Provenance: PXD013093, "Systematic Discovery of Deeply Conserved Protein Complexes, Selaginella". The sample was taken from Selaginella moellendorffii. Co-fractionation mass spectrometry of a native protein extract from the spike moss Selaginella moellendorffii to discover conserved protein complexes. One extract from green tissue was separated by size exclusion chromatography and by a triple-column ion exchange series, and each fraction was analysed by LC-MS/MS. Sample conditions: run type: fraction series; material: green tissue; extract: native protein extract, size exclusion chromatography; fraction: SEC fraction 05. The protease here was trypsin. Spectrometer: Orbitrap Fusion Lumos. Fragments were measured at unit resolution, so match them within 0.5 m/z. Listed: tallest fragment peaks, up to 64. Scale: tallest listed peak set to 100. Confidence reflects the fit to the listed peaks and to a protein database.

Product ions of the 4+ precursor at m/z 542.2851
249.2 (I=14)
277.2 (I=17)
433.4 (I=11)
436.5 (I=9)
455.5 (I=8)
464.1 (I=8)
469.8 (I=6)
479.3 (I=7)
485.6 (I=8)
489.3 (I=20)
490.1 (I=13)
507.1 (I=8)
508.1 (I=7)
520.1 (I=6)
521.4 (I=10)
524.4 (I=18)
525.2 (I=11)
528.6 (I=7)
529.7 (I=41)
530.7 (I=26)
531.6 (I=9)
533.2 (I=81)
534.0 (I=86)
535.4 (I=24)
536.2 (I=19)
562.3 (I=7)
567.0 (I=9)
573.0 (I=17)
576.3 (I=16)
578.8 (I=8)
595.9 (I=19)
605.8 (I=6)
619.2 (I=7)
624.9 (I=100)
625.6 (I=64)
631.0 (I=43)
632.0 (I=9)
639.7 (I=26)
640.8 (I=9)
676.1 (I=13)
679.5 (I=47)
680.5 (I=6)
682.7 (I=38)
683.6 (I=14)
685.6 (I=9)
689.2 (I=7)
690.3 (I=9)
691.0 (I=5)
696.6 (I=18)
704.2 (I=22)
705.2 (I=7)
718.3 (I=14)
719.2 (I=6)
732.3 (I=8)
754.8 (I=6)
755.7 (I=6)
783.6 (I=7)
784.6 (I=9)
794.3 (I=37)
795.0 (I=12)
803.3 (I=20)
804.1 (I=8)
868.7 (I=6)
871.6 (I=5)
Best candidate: IYGVEPTESNVLSGGKPGPHK
Confidence: 0.90
Chemical formula: C96H152N26O31; Monoisotopic mass: 2165.1117 Da; Precursor mass error: -0.2 ppm; Explained intensity: 13%; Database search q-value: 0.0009; Source protein: Cysteine synthase (SELMODRAFT_232271, D8RT31); Position in protein: 185-205; Precursor neutral mass: 2165.111 Da; Order not shown by the fragments: I1-Y2, G3-E5, P6-T7, S9-V11, L12-K16, P17-K21
Peaks accounted for: 639.7 [y13(2+)] | 535.4 [y5] | 704.2 [y14(2+)] | 803.3 [y16(2+)] | 489.3 [y10(2+)] | 277.2 [b2] | 249.2 [a2] | 562.3 [b5]